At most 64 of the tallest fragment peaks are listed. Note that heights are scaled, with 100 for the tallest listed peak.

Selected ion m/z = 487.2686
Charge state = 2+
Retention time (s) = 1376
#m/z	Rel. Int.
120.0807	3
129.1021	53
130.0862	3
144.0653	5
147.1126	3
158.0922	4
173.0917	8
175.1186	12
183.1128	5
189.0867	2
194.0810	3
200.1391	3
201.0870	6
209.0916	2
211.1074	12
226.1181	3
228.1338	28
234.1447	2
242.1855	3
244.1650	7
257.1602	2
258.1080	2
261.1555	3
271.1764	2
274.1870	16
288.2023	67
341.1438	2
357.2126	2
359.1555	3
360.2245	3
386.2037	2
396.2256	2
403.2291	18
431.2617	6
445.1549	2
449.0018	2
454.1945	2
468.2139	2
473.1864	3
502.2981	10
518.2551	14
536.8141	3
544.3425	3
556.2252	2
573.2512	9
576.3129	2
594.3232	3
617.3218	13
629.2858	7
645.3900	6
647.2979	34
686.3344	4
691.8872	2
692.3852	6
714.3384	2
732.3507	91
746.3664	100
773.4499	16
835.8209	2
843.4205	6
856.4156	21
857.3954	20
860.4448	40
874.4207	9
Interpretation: IKDDVDLR
Probability: 0.50
Also possible: LKDDVDLR [0.50]
Precursor neutral mass: 972.523 Da
Peak identities for the first candidate:
y1-NH3 158.0922
y1 175.1186
b2 242.1855
y2-NH3 271.1764
y2 288.2023
b3 357.2126
internal KDD 359.1555
y3-NH3 386.2037
y3 403.2291
internal DDVD 445.1549
y4 502.2981
y5 617.3218
b6 686.3344
y6-H2O 714.3384
y6 732.3507
y7-NH3 843.4205
y7 860.4448

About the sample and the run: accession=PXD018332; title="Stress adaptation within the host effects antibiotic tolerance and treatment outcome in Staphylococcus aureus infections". The specimen is from Staphylococcus aureus. Experimental condition: extract: insoluble protein fraction, trypsin digest. The proteins underwent trypsin digestion. MS instrument: Q Exactive.